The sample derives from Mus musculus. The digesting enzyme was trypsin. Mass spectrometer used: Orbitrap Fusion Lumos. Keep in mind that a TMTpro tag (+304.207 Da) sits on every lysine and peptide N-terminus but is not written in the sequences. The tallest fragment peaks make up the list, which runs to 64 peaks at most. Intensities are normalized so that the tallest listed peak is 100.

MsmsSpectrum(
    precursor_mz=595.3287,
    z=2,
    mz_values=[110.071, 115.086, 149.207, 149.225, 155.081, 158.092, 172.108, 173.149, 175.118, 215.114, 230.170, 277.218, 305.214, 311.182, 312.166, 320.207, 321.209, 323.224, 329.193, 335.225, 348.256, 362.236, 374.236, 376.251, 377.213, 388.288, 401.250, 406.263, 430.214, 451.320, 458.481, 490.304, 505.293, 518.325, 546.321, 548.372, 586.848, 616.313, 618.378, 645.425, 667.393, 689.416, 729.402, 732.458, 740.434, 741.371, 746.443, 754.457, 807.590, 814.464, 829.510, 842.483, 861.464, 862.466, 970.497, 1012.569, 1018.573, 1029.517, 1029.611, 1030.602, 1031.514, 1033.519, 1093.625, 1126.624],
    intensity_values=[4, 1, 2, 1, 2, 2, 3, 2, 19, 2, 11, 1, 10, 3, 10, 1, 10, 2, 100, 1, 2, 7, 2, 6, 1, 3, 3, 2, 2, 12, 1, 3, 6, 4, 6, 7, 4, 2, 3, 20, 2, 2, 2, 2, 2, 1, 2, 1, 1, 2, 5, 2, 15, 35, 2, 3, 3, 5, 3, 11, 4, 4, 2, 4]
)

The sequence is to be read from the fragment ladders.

A neutral mass of 1188.643 Da follows from the precursor at m/z 595.3287 with charge 2+.

Series: b; read from: N-terminus; start: a proton (1.007):
b1 376.251: +375.244 = A with the terminal +304.21
b2 505.293: +129.042 = E
b3 618.378: +113.085 = L/I
b4 689.416: +71.038 = A
b5 746.443: +57.027 = G
b6 861.464: +115.021 = D
The gap from the last b ion to the whole peptide (MH+, less water) is 310.18, which corresponds to a stretch that the mass alone does not identify

These steps get as far as AELAGD(310.18 Da), leaving the gaps open. Any L could be I.

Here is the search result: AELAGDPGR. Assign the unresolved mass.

PGR accounts for the 310.18 gap (calc. 310.175).
Peptide mass: 1188.642 Da (calculated).

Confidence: 0.99
Annotated peaks:
m/z 155.08: int. PG
m/z 158.09: y1-NH3
m/z 175.12: y1
m/z 215.11: y2-NH3
m/z 305.21: tag ion
m/z 311.18: y3-H2O
m/z 312.17: y3-NH3
m/z 329.19: y3
m/z 348.26: a1
m/z 376.25: b1
m/z 505.29: b2
m/z 618.38: b3
m/z 689.42: b4
m/z 746.44: b5
m/z 861.46: b6